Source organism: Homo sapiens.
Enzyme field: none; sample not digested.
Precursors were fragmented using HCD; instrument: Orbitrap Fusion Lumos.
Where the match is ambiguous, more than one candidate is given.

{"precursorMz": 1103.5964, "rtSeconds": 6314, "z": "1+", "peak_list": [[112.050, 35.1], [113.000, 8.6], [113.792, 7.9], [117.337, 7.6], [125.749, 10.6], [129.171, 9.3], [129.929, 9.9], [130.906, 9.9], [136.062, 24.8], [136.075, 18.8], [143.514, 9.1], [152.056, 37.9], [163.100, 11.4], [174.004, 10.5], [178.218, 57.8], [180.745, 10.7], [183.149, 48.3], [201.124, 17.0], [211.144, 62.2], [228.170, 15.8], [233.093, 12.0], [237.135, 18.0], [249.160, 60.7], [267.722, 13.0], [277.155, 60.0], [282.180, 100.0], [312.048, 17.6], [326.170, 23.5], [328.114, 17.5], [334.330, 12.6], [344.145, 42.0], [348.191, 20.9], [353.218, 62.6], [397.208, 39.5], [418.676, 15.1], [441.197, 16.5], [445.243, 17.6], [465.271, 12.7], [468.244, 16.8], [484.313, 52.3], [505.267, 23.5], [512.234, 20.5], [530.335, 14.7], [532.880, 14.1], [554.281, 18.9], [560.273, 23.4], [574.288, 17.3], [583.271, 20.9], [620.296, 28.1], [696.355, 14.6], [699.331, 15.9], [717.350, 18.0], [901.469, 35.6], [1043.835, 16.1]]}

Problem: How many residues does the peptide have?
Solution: 10 amino acid residues.

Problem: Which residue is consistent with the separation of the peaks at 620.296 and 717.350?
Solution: Gap 97.054: proline (P), residue mass 97.053.

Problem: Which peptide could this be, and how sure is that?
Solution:
  YLLDDPLAAL - firm

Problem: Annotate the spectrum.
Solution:
| m/z | ion |
|---|---|
| 282.180 | internal-PLA |
| 353.218 | internal-PLAA |
| 249.160 | a2+ |
| 277.155 | b2+ |
| 484.313 | y5+ |
| 344.145 | internal-LDD |
| 397.208 | internal-DPLA |
| 901.469 | b8+ |
| 620.296 | b5+ |
| 326.170 | internal-DPL |
| 505.267 | b4+ |
| 136.075 | imm. Y |
| 717.350 | b6+ |
| 328.114 | internal-DDP |
| 441.197 | internal-LDDP |
| 699.331 | b6-H2O+ |
| 696.355 | y7-H2O+ |

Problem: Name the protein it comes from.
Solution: ATP-binding cassette sub-family C member 6 (ABCC6, O95255), residues 774 to 783.

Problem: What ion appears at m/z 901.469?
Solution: Identity of m/z 901.469: b8+ - the first 8 residues (YLLDDPLA), charge 1+.

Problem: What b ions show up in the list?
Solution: b2, b4, b5, b6 and b8.